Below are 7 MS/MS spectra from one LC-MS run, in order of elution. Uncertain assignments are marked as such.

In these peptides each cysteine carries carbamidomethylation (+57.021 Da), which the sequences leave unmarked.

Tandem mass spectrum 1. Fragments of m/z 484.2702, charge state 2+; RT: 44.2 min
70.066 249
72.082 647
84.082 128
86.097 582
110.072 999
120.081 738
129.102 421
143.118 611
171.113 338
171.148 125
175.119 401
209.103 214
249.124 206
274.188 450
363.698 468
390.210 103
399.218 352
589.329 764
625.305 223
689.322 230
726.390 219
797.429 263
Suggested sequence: GIAHSVEVR, fairly confident; else GLAHSVEVR, doubtful
Mods: none | Chemical formula: C41H70N14O13 | Monoisotopic mass: 966.5247 Da | Explained intensity: 73% | Bonds covered: 5 of 8
Annotation (best match): imm. V = 72.082; imm. L/I = 86.097; imm. H = 110.072; a2 = 143.118; b2 = 171.113; y1 = 175.119; AH internal = 209.103; y2 = 274.188; y6++ = 363.698; y7-H2O++ = 390.210; y7++ = 399.218; y5 = 589.329; y6 = 726.390; y7 = 797.429

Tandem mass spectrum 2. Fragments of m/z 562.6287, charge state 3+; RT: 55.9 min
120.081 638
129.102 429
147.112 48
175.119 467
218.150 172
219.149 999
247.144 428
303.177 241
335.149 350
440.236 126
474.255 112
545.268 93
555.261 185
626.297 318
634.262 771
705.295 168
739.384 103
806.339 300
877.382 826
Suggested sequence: LKQHDDPLLADAGHR, fairly confident
Mods: none | Chemical formula: C72H116N24O23 | Monoisotopic mass: 1684.8645 Da | Explained intensity: 19% | Bonds covered: 5 of 14
Annotation: y1 = 175.119; y4 = 440.236; b8++ = 474.255; y5 = 555.261; y6 = 626.297; y7 = 739.384

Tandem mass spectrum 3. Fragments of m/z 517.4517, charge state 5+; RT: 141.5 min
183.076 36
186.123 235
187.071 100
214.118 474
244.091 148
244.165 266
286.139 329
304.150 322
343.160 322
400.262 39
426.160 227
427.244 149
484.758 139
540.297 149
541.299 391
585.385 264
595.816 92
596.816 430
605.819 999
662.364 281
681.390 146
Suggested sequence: EAGADINTGEDWIELDMHGKRPK isolated at M+1, leaning; else EAGAEITTGEDWIELDMHGKRPK, doubtful; else EAGAELTTGEDWIELDMHGKRPK, doubtful
Annotation (best match): b2-H2O = 183.076; GK internal = 186.123; AD internal = 187.071; GAD internal = 244.091; y2 = 244.165; DIN internal = 343.160; y3 = 400.262; b5-H2O = 426.160; y7++ = 427.244; y8++ = 484.758; y9++ = 541.299; y5 = 585.385; y10-H2O++ = 596.816; y10++ = 605.819; y11++ = 662.364

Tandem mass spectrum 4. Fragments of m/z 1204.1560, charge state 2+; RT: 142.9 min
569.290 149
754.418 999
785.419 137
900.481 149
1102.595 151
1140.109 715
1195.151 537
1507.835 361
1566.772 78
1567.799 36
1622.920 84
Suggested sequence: AFLPGSLVDVRPVRDTTHLEGK, tentative
Annotation: PGSLVD internal = 569.290; y13++ = 754.418; y7 = 785.419; b9 = 900.481; b20++ = 1102.595; parent-H2O++ = 1195.151; y13 = 1507.835; b15 = 1622.920

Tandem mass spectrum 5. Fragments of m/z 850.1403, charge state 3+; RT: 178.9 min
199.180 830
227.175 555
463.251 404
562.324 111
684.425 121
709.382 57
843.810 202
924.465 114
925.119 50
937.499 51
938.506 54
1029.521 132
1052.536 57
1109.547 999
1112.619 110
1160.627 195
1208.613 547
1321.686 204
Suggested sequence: ILTDKIGEKTQLVGDDLFVTNTK, fairly confident
Mods: none | Chemical formula: C113H190N28O38 | Monoisotopic mass: 2547.3796 Da | Explained intensity: 86% | Bonds covered: 10 of 22
Annotation: a2 = 199.180; b2 = 227.175; y4 = 463.251; y5 = 562.324; b6 = 684.425; y6 = 709.382; y17-NH3++ = 924.465; y8 = 937.499; y8 13C = 938.506; y9 = 1052.536; y10 = 1109.547; y11 = 1208.613; y12 = 1321.686

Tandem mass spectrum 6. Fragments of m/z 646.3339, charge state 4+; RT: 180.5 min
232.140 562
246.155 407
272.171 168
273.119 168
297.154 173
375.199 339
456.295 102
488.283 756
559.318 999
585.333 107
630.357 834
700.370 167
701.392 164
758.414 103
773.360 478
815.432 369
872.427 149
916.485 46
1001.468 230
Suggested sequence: GNTPAQAAAAATLDKLDSAGGAAALEAR, fairly confident
Mods: none | Chemical formula: C107H180N34O40 | Monoisotopic mass: 2581.3096 Da | Explained intensity: 68% | Bonds covered: 9 of 27
Annotation: y2 = 246.155; b3 = 273.119; PAQ internal = 297.154; y3 = 375.199; y4 = 488.283; y5 = 559.318; y6 = 630.357; y7 = 701.392; y8 = 758.414; y9 = 815.432

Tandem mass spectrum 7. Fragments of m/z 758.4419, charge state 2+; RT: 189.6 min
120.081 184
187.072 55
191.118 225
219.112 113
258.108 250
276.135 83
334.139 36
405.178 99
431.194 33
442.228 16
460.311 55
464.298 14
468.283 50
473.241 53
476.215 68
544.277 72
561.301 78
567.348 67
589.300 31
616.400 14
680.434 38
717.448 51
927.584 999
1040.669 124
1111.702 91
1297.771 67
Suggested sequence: AFGEALPLTGVVLTK, confident
Mods: none | Chemical formula: C71H118N16O20 | Monoisotopic mass: 1514.8708 Da | Explained intensity: 93% | Bonds covered: 8 of 14
Annotation: imm. F = 120.081; GE internal = 187.072; a2 = 191.118; b2 = 219.112; GEA internal = 258.108; b3 = 276.135; FGE internal = 334.139; b4 = 405.178; y4 = 460.311; y9++ = 464.298; PLTGV internal = 468.283; b5 = 476.215; a6 = 561.301; PLTGVV internal = 567.348; b6 = 589.300; y6 = 616.400; y7 = 717.448; y9 = 927.584; y10 = 1040.669; y11 = 1111.702; y13 = 1297.771

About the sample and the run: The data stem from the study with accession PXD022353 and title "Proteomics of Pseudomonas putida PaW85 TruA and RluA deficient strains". Sample from Pseudomonas putida KT2440. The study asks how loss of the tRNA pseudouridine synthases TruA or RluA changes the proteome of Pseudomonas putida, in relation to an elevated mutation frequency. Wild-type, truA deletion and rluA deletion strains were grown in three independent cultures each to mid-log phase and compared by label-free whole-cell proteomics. Conditions of this sample: strain: PaW85 (KT2440 isogenic); material: whole cells; genotype: wild type; medium: M9 glucose + casamino acids; time: mid-log phase. Proteins were cut into peptides with trypsin. Data acquired on LTQ Orbitrap XL.